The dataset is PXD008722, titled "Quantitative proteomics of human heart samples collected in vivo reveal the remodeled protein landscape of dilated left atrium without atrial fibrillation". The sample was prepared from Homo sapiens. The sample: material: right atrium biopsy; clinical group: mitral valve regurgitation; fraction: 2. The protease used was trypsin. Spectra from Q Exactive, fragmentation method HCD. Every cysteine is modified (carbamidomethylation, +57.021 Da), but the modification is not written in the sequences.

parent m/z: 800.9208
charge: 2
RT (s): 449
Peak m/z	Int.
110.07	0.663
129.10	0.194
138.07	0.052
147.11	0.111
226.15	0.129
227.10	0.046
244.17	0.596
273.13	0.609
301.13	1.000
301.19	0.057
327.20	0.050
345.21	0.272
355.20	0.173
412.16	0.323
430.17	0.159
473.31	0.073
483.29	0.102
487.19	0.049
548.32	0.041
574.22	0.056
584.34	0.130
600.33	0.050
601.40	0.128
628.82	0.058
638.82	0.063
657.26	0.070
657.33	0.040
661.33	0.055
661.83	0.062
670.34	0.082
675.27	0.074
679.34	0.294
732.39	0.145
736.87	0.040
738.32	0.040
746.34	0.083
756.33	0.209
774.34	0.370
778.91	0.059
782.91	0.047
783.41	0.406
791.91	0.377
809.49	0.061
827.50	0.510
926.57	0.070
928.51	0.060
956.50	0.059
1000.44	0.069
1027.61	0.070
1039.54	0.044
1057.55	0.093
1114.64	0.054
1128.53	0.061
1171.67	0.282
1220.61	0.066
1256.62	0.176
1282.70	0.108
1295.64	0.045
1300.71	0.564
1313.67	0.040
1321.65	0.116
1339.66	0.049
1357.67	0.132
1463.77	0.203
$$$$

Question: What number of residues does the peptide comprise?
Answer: 14 residues in total.

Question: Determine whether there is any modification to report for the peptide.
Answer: Nope.

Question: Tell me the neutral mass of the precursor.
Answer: 1599.827 Da, obtained as 2 × (m/z − 1.00728).

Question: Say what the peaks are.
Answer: y1 +K (147.11) | y2 +P (244.17) | y3 +T (345.21) | y4 +K (473.31) | y5 +K (601.40) | y7 +PE (827.50) | y8 +V (926.57) | y9 +T (1027.61) | y10 +S (1114.64) | y11 +G (1171.67) | y12 +E (1300.71) | y13 +Y (1463.77) | y13 2+ (732.39) | b2 +HY (301.13) | b3 +E (430.17) | b4 +G (487.19) | b5 +S (574.22) | b6 +T (675.27) | b7 +V (774.34) | b9 +PE (1000.44) | b10 +K (1128.53) | b11 +K (1256.62) | b11 2+ (628.82) | b12 +T (1357.67) | b12 2+ (679.34) | y1-H2O (129.10) | y2-H2O (226.15) | y3-H2O (327.20) | y7-H2O (809.49) | y12-H2O (1282.70) | b3-H2O (412.16) | b6-H2O (657.26) | b7-H2O (756.33) | b12-H2O (1339.66) | b12-H2O 2+ (670.34) | a2 (273.13) | a7 (746.34) | precursor-H2O 2+ (791.91) | internal-PE (227.10) | internal-PEK (355.20) | internal-PEKK (483.29) | internal-PEKKT (584.34) | Imm-H (110.07)

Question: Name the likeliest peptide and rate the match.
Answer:
  HYEGSTVPEKKTPK	99%

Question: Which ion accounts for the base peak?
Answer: The identity of the m/z 301.13 peak is b2: the first 2 residues (HY), charge 1+.